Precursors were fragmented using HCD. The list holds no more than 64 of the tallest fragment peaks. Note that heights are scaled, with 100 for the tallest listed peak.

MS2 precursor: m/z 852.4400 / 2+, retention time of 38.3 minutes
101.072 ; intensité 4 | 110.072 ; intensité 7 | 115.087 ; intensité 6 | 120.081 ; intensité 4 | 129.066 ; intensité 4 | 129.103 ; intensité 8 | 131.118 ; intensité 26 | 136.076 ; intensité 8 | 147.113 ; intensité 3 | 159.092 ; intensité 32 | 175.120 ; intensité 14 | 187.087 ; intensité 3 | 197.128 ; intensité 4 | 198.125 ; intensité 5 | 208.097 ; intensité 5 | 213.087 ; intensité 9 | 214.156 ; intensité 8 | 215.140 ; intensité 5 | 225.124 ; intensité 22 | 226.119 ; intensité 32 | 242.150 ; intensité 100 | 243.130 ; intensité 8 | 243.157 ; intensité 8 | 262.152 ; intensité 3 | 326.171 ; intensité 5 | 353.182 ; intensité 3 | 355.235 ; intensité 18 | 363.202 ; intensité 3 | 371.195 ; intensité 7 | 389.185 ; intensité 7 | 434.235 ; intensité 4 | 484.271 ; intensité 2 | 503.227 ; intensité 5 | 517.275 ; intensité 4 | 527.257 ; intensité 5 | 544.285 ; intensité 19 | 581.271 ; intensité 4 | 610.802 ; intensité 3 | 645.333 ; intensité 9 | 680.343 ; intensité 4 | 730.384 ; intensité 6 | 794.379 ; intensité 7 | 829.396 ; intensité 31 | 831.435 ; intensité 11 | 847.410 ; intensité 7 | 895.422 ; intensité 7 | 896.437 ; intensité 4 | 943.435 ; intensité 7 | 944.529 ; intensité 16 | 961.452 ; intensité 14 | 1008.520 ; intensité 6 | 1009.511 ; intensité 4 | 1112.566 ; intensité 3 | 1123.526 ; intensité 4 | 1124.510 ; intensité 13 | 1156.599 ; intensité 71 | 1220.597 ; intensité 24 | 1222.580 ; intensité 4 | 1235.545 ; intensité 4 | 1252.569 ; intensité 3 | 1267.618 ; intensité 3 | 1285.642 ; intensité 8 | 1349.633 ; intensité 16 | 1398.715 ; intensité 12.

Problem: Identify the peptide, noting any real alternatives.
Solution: LQLEPDLTNVM[Oxidation]ATSR
Est. probability: 0.90

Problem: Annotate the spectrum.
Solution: {"imm(Q)": 101.072, "y1+": 175.120, "a2+": 214.156, "b2-NH3+": 225.124, "b2+": 242.150, "y2+": 262.152, "internal PDL": 326.171, "internal QLE-H2O": 353.182, "b3+": 355.235, "y3+": 363.202, "internal QLE": 371.195, "y7-NH3++": 389.185, "y4+": 434.235, "b4+": 484.271, "y5-CH4SO+": 517.275, "y5+": 581.271, "y11++": 610.802, "y6+": 680.343, "y7-CH4SO+": 730.384, "y7+": 794.379, "y8-CH4SO+": 831.435, "y8+": 895.422, "y9+": 1008.520, "y10+": 1123.526, "y11-CH4SO+": 1156.599, "y11+": 1220.597, "y12-CH4SO+": 1285.642, "y12+": 1349.633}

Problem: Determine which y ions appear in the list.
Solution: y1, y2, y3, y4, y5, y6, y7, y8, y9, y10, y11 and y12.

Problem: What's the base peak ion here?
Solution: The ion b2+ accounts for m/z 242.150: the first 2 residues (LQ), charge 1+.